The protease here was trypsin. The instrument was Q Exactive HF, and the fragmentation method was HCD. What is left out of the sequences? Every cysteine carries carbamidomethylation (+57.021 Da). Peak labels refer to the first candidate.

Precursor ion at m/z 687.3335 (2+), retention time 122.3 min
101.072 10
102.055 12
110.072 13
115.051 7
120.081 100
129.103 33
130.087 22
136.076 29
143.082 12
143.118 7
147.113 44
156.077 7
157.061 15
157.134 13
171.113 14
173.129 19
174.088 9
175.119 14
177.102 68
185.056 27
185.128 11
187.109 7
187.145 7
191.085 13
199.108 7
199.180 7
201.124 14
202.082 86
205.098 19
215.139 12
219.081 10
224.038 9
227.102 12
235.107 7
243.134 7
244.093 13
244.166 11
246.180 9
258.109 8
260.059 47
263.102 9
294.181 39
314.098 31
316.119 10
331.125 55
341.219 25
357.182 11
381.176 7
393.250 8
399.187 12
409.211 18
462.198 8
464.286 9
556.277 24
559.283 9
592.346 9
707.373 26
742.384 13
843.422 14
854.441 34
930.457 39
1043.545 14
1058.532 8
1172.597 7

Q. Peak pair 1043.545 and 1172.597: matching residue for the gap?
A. Spacing 129.052 -> glutamate (E), residue mass 129.043.

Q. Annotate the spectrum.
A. 102.055 = E immonium, 120.081 = F immonium, 129.103 = y1-H2O, 130.087 = y1-NH3, 147.113 = y1, 173.129 = int LS-CO, 174.088 = a2, 185.056 = b2-NH3, 187.109 = int SV, 201.124 = int LS, 202.082 = b2, 215.139 = int EL-CO, 235.107 = int FD-CO, 243.134 = int EL, 244.093 = int NE, 263.102 = int FD, 294.181 = y2, 314.098 = b3-NH3, 331.125 = b3, 409.211 = y3, 556.277 = y4, 742.384 = y6, 843.422 = y7, 930.457 = y8, 1043.545 = y9, 1172.597 = y10

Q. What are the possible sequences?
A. SNELSTSVFDFK (0.99)

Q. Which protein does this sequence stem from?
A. Perilipin-1 homolog (plin-1, A8WHP8, Caenorhabditis elegans), residues 275 to 286.

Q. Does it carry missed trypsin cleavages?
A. None were missed.

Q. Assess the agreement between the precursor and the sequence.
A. The m/z calculates to 687.3328, so the error is +1.0 ppm.

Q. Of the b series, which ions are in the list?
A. b2 and b3.